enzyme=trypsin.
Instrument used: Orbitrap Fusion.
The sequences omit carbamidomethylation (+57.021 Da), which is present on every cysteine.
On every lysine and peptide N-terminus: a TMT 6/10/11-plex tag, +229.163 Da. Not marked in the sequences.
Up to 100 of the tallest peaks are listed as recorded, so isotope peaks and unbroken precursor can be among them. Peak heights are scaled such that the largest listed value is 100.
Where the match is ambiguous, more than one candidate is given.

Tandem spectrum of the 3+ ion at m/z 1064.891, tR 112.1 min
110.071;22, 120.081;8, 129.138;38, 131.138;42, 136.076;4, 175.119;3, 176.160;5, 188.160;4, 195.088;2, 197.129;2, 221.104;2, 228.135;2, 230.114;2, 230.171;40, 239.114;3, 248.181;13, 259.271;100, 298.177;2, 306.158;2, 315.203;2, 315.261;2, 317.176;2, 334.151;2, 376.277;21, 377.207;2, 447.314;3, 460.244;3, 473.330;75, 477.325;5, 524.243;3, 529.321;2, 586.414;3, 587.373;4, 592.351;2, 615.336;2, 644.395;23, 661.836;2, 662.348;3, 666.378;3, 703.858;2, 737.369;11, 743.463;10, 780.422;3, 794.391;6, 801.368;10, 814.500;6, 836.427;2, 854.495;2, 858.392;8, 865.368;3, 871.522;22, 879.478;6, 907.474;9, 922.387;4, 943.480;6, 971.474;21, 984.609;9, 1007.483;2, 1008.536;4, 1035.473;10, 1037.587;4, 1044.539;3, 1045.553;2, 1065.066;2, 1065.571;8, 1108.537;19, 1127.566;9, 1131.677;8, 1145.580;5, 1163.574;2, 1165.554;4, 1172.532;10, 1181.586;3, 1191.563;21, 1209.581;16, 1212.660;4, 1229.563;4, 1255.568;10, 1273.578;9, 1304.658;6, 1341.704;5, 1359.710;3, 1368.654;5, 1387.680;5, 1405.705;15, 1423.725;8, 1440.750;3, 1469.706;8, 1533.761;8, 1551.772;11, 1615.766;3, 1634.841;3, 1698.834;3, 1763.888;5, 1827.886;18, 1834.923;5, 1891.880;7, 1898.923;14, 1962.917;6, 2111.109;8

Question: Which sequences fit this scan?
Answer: M(ox)M(ox)PEDGIHTLTQFEAVFLGAVGNPK
Estimated confidence: 99%

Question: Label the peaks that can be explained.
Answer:
y2 473.330
reporter ion 131.138
whole tag 230.171
reporter ion 129.138
y4 644.395
H immonium 110.071
y7 871.522
b7-CH4SO 971.474
y1 376.277
b8-CH4SO 1108.537
b14-CH4SO 1827.886
b9-CH4SO 1209.581
b15-CH4SO 1898.923
b12-CH4SO 1551.772
b9-H2O 1255.568
b5-CH4SO 801.368
b7 1035.473
b8 1172.532
y5 743.463
b9 1273.578
y8 984.609
y9 1131.677
b6-CH4SO 858.392
F immonium 120.081
b11-H2O 1469.706
b14 1891.880
y6 814.500
b15 1962.917
b10-H2O 1368.654
b6 922.387
y3 587.373
b13-CH4SO 1698.834
b5 865.368
b2-CH4SO 460.244
b12 1615.766
b2 524.243
b1 377.207
int GAV 228.135
a7 1007.483
y7-NH3 854.495

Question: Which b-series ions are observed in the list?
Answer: b1, b2, b5, b6, b7, b8, b9, b12, b14 and b15.